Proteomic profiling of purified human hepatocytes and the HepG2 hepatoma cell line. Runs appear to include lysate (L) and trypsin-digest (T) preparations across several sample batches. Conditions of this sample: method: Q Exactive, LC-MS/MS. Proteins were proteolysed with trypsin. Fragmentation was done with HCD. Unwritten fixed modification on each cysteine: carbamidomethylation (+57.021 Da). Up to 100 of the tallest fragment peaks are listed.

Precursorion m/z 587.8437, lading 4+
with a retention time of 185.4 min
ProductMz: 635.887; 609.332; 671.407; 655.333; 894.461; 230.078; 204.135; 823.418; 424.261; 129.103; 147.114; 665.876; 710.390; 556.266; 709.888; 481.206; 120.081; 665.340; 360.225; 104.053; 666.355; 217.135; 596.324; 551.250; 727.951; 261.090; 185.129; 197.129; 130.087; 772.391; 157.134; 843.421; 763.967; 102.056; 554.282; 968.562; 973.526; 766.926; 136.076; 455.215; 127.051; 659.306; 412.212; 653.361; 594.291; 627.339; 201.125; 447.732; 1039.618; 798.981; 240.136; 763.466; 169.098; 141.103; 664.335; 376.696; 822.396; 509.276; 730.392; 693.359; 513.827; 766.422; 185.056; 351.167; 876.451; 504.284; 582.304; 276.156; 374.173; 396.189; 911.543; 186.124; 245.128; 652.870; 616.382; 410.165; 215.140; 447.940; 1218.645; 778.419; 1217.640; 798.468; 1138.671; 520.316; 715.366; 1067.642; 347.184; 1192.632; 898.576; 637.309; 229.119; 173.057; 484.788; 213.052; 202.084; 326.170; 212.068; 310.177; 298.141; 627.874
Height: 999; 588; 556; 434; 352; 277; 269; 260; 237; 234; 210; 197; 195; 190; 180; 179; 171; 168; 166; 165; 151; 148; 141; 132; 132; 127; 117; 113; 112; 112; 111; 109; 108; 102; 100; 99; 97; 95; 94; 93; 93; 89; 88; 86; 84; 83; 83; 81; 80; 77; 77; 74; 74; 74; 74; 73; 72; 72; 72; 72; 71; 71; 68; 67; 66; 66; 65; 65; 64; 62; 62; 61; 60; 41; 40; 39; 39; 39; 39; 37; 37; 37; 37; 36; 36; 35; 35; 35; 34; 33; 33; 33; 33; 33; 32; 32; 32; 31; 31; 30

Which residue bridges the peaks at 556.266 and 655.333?
A difference of 99.067 is observed; it matches valine (V), residue mass 99.068.

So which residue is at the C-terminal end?
Lysine, written K.

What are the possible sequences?
TPVEEVPAAIAPFQGRVLIGVGK
Confidence: firm

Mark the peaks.
635.887 (y12²⁺), 671.407 (y13²⁺), 655.333 (b6), 894.461 (b9), 204.135 (y2), 823.418 (b8), 424.261 (y12³⁺), 129.103 (y1-H2O), 147.114 (y1), 556.266 (b5), 120.081 (F immonium), 360.225 (y4), 727.951 (y14²⁺), 130.087 (y1-NH3), 763.967 (y15²⁺ iso1), 102.056 (E immonium), 554.282 (PVEEV internal), 455.215 (PVEE internal), 627.339 (a6), 798.981 (y16²⁺), 240.136 (PAA internal), 763.466 (y15²⁺), 513.827 (y10²⁺), 876.451 (b9-H2O), 186.124 (y2-H2O), 447.940 (y13³⁺), 326.170 (PVE internal)